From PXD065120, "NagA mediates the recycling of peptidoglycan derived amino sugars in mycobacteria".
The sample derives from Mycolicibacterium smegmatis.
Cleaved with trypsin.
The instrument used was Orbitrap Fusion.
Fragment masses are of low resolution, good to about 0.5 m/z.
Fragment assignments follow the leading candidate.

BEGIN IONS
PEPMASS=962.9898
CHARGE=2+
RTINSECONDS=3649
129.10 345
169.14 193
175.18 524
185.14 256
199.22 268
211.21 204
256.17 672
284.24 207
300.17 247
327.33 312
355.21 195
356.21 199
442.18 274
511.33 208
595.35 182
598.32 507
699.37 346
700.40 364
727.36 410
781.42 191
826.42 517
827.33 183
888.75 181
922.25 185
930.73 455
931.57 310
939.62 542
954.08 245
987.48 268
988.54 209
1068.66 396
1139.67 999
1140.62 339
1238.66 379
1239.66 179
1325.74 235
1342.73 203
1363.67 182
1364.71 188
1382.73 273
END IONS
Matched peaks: 175.18 [y1], 511.33 [y5], 598.32 [y6], 727.36 [y7], 826.42 [y8], 939.62 [y9], 1068.66 [y10], 1139.67 [y11], 1238.66 [y12], 1325.74 [y13], 1382.73 [y14], 256.17 [b3], 327.33 [b4], 442.18 [b5], 300.17 [y3-NH3], 1364.71 [y14-H2O], 954.08 [parent-H2O^2+], 827.33 [y8 isotope], 1140.62 [y11 isotope], 1239.66 [y12 isotope]
First choice: AALADTGSVAELVESGHAAR (secure)
Calculated monoisotopic mass: 1923.9650 Da | Intensity explained: 61% | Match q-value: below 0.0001 | Neutral mass: 1923.965 Da | Residues whose order the peaks leave open: A1-L3, G16-A19